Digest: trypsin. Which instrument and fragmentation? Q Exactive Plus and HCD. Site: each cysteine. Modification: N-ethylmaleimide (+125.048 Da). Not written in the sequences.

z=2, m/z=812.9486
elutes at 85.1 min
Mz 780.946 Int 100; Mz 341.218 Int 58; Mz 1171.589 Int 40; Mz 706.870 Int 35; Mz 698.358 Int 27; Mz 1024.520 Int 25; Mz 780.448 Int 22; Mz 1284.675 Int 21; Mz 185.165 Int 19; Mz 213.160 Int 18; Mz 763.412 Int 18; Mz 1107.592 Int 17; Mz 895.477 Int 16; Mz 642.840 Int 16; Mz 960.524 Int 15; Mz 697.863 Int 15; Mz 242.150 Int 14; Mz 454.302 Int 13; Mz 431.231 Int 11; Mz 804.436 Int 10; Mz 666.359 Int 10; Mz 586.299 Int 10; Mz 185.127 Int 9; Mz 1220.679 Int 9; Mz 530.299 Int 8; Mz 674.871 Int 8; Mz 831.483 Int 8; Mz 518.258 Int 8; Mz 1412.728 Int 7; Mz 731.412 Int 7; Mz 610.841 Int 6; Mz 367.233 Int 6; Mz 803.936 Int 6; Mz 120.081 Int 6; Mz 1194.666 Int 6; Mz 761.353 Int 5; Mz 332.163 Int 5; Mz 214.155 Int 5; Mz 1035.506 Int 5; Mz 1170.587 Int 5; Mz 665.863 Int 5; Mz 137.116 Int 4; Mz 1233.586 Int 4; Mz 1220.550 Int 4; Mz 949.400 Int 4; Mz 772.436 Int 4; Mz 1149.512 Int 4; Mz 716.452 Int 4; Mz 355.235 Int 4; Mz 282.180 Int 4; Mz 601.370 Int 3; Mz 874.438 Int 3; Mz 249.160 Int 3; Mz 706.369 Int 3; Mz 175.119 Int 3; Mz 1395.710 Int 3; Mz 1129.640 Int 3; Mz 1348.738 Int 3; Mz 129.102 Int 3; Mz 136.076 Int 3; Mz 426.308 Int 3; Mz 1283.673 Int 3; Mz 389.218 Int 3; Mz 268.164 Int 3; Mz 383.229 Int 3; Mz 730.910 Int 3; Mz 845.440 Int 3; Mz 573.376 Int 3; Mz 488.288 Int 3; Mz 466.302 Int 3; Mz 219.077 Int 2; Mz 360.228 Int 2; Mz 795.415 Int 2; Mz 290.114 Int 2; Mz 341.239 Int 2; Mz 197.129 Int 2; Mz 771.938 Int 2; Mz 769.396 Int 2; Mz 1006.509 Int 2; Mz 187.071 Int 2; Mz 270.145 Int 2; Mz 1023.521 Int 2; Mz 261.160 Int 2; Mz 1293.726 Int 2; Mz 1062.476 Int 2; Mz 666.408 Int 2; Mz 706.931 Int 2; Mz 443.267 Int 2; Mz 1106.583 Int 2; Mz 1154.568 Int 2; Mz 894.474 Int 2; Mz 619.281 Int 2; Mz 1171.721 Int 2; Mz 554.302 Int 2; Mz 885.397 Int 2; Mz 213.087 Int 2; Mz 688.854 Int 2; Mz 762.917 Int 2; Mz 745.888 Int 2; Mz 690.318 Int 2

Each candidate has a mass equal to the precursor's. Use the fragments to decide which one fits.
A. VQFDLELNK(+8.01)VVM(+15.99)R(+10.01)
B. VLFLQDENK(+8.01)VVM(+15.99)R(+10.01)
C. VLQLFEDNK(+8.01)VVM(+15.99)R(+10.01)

Option C. The counts of b and y ions that match are 10 for A, 16 for B and 22 for C.

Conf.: 99%
Ion assignments:
780.946: prec-CH4SO 2+
341.218: b3
1171.589: y9
706.870: y11 2+
698.358: y11-NH3 2+
1024.520: y8
780.448: y6
1284.675: y10
185.165: a2
213.160: b2
763.412: y12 2+
1107.592: y9-CH4SO
895.477: y7
642.840: y10 2+
960.524: y8-CH4SO
697.863: y11-H2O 2+
242.150: internal LQ
454.302: b4
431.231: y3
804.436: prec-NH3 2+
586.299: y9 2+
185.127: y1
1220.679: y10-CH4SO
530.299: y4
674.871: y11-CH4SO 2+
831.483: y7-CH4SO
518.258: internal QLFE
1412.728: y11
731.412: y12-CH4SO 2+
610.841: y10-CH4SO 2+
367.233: y3-CH4SO
803.936: prec-H2O 2+
120.081: imm. F
1194.666: b10
332.163: y2
214.155: internal LQ-CO
716.452: y6-CH4SO
355.235: internal LQL
601.370: b5
1395.710: y11-NH3
1348.738: y11-CH4SO
426.308: a4
389.218: internal QLF
268.164: y2-CH4SO
845.440: b7
573.376: a5
466.302: y4-CH4SO
1006.509: y8-H2O
261.160: internal LF
1293.726: b11
666.408: y5
1154.568: y9-NH3
554.302: y9-CH4SO 2+